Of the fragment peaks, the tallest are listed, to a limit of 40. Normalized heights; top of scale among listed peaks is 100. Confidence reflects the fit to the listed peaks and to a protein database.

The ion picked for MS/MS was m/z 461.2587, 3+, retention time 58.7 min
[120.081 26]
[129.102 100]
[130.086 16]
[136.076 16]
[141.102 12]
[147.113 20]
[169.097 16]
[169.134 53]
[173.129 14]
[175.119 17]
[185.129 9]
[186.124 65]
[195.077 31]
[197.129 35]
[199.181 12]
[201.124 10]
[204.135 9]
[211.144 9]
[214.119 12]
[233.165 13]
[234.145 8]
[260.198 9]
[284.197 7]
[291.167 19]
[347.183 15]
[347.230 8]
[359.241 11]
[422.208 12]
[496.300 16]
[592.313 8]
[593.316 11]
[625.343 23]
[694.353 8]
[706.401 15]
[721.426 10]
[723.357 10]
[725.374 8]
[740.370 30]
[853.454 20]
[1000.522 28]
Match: GKPVFLDEHLAR
How sure: confident, 99%
Formula: C63H100N18O17; Calculated monoisotopic mass: 1380.7514 Da; Share of listed intensity explained: 33%; Bond coverage: 8 of 11; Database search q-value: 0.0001; Organism: Fusobacterium nucleatum; Neutral mass: 1380.754 Da; Order not shown by the fragments: G1-K2, P3-V4, L10-A11
Explained peaks: 186.124 (b2); 740.370 (y6); 1000.522 (y8); 120.081 (immonium F); 625.343 (y5); 853.454 (y7); 175.119 (y1); 169.097 (b2-NH3); 496.300 (y4); 359.241 (y3)

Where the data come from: Biological source: Fusobacterium nucleatum subsp. nucleatum ATCC 23726. The digesting enzyme was trypsin. Instrument: Orbitrap Fusion, HCD.